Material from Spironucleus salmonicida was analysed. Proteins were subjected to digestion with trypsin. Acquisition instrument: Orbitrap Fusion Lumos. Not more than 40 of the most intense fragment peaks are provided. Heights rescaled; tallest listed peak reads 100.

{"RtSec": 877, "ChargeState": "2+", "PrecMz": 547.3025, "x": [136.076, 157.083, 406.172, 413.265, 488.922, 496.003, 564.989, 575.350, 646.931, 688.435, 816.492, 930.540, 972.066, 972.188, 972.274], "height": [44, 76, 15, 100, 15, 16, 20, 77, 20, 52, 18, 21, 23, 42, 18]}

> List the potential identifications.
YNQLSVNKK (very high)

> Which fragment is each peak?
y5 = 575.35, y6 = 688.44, y7 = 816.49, y8 = 930.54, b3 = 406.17, imm Y = 136.08

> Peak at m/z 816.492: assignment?
Peak m/z 816.492 -> y7: the last 7 residues (QLSVNKK), charge 1+.

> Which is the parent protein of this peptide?
Pyruvate-flavodoxin oxidoreductase 4 (SS50377_12070, K7R8N0), residues 1178 to 1186.